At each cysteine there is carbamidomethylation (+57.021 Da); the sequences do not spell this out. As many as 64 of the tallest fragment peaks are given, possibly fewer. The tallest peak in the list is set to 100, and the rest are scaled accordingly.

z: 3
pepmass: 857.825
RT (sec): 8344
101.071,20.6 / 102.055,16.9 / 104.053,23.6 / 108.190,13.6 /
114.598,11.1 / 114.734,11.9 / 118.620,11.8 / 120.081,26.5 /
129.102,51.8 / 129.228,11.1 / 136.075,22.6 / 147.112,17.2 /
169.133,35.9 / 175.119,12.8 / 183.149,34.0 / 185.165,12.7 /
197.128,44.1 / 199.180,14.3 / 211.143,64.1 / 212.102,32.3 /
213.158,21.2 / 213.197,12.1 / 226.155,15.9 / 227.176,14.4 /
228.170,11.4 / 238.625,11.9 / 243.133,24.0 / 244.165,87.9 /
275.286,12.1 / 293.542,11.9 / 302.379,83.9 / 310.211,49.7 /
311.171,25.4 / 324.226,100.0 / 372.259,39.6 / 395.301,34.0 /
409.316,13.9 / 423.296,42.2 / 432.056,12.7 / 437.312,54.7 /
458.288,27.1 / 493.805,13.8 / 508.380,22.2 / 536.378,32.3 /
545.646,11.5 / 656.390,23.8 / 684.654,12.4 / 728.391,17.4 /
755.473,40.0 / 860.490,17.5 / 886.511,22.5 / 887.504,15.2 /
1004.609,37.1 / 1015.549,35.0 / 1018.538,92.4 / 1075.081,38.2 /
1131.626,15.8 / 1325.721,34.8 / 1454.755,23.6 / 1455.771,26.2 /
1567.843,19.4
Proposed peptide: VPLLLPNVSALES(-18.01)QIEMGNIVKPK
Match probability: 0.75
Next best: VPLLLPNVSALE(-18.01)SQIEMGNIVKPK, probability 0.05
Precursor neutral mass: 2570.453 Da
Peak labels (top candidate): int PLL = 324.226, y19++ = 1018.538, y2 = 244.165, int PL = 211.143, int PLLL = 437.312, y1-H2O = 129.102, b3 = 310.211, b2 = 197.128, b4 = 423.296, y7 = 755.473, y3 = 372.259, y20++ = 1075.081, b10 = 1004.609, a2 = 169.133, y9 = 1015.549, y12 = 1325.721, int PL-CO = 183.149, a4 = 395.301, int PN = 212.102, b5 = 536.378, y13 iso1 = 1455.771, int PNV = 311.171, int LE = 243.133, Imm-M = 104.053, y13 = 1454.755, y8 = 886.511, a5 = 508.380, int IV = 213.158, Imm-Q = 101.071, y14 = 1567.843, y1 = 147.112, Imm-E = 102.055, y2-H2O = 226.155, y21++ = 1131.626, y8 iso1 = 887.504, int LL = 227.176, int LL-CO = 199.180, int IV-CO = 185.165, int VK = 228.170

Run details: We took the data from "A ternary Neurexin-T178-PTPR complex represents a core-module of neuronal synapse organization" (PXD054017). Organisms in this study: Mus musculus and Rattus norvegicus. Sample conditions: material: brain membrane fraction; treatment: none (input membranes); method: Q Exactive HF-X, HCD top25. Digestion was done with trypsin. For these spectra the fragmentation method was HCD.